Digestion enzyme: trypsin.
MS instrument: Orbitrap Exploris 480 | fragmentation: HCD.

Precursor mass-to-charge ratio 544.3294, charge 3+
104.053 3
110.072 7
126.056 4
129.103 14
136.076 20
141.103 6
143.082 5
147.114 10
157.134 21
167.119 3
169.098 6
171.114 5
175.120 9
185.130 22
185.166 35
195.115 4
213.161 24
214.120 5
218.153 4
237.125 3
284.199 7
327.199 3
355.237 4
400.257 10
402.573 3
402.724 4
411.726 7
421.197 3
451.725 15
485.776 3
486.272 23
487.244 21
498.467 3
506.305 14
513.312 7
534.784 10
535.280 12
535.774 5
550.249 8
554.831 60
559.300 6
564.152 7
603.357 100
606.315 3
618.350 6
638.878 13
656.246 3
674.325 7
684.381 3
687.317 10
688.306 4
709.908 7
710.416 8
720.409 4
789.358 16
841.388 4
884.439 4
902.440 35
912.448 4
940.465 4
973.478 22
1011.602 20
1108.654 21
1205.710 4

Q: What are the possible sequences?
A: {"LVAAAPPPTTAKPAVAR": "near certain"}

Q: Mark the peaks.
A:
603.357 → y12++
554.831 → y11++
185.166 → a2
213.161 → b2
1108.654 → y11
1011.602 → y10
506.305 → y10++
638.878 → y13++
175.120 → y1
710.416 → y15++ iso1
284.199 → b3
709.908 → y15++
141.103 → int(AP-CO)
169.098 → int(AP)
214.120 → int(AAA)
143.082 → int(AA)
171.114 → int(VA)
355.237 → b4
195.115 → int(PP)
1205.710 → y12
167.119 → int(PP-CO)

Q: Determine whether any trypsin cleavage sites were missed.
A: Zero missed sites.